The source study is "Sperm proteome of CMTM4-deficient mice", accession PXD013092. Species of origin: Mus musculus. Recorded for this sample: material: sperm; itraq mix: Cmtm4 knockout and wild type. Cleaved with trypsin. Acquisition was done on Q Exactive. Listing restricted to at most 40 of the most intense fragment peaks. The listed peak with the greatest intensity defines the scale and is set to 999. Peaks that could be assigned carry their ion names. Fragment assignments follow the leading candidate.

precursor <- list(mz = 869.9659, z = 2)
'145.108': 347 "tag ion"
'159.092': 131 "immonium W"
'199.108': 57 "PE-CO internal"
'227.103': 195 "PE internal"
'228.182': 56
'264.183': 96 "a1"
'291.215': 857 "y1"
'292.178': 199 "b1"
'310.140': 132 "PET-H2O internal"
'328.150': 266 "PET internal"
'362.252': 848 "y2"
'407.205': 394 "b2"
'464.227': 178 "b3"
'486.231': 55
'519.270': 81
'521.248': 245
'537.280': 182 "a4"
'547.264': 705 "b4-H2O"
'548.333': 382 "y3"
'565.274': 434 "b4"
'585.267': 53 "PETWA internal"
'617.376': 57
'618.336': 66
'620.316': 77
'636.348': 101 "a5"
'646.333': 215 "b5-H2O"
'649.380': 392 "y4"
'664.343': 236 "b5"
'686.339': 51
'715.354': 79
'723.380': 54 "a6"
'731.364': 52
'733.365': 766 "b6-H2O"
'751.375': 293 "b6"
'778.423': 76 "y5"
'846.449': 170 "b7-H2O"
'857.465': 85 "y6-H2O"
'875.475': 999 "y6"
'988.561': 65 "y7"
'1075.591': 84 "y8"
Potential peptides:
* [iTRAQ4plex]-FDGTVSIPETWAK[iTRAQ4plex] (99%)
PTMs: an iTRAQ 4-plex tag on the N-terminus and an iTRAQ 4-plex tag on K13
Elemental formula: C75[13C]6H123N17[15N]2O23
Calculated monoisotopic mass: 1737.9181 Da
Error: -0.5 ppm
Share of listed intensity explained: 92%
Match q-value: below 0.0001
Protein match: Tektin-5 (Tekt5, G5E8A8)
Residues: 286-298
Neutral mass: 1737.917 Da